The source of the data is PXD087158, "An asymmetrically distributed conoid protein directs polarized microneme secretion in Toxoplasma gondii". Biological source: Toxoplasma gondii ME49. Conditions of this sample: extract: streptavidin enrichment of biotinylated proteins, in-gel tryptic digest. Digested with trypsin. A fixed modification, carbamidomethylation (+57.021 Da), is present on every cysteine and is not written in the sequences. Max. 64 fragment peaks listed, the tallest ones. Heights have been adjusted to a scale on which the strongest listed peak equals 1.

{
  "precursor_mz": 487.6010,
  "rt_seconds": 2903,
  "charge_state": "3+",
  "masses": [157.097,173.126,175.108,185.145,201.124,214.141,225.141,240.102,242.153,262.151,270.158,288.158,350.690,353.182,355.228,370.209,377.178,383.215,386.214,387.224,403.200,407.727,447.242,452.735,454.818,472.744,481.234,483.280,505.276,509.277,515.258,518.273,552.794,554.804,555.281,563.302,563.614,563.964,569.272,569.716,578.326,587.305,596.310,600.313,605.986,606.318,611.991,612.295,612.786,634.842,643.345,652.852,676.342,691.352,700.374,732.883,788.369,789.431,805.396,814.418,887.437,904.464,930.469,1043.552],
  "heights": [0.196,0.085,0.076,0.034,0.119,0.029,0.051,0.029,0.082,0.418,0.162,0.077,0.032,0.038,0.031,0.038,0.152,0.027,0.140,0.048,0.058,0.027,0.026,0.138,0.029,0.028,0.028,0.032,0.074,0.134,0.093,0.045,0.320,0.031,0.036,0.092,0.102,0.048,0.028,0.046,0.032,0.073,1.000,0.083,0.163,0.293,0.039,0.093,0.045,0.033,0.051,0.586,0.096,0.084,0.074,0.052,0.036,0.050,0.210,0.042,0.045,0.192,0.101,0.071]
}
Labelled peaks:
262.15 y2
377.18 y3
505.28 y4
691.35 y5
805.40 y6
403.20 y6++
904.46 y7
452.74 y7++
509.28 y8++
552.79 y9++
596.31 y10++
652.85 y11++
157.10 b2
788.37 y6-NH3
887.44 y7-NH3
587.31 y10-H2O++
201.12 int(IS)
288.16 int(ISS)
387.22 int(VISS)
Peptide matches:
1. GVISSIVNWKN[+0.9840]SR	99%
Mods: deamidation on N11
Calculated mass: 1459.7783 Da
Matched intensity: 58%
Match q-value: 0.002
Protein's organism: Toxoplasma gondii
Residues the ladder does not order: G1-V2, S12-R13